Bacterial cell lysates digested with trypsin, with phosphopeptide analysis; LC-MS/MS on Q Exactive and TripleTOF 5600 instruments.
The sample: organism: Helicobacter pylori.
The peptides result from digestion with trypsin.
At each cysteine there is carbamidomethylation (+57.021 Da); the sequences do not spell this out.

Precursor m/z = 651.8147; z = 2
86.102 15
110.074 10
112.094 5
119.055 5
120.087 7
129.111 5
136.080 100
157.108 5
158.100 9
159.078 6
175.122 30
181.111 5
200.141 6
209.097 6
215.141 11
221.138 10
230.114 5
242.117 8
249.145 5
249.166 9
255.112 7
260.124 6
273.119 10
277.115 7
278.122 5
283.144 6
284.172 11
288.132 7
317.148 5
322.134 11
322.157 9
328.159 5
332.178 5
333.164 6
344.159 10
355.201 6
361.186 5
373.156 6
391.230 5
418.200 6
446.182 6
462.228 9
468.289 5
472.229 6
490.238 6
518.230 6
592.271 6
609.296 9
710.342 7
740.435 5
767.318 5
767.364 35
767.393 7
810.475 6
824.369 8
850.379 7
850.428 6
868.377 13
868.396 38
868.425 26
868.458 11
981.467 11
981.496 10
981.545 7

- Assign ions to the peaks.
  129.111  imm R
157.108  y1-H2O
159.078  b2
175.122  y1
242.117  int(TGT-H2O)
260.124  int(TGT)
273.119  y2-NH3
322.134  b3
344.159  y3-NH3
361.186  y3
462.228  y4
592.271  y5-NH3
609.296  y5
710.342  y6
767.364  y7
850.428  y8-H2O
868.425  y8
981.496  y9

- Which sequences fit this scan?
  1) TGYITGTFTADR 0.99

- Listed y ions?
  y1, y3, y4, y5, y6, y7, y8 and y9.

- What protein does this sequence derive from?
  Autotransporter domain-containing protein (BCM300_00631, A0A238GV03, Helicobacter pylori), residues 558 to 569 (not unique: other genes encoding it, 36).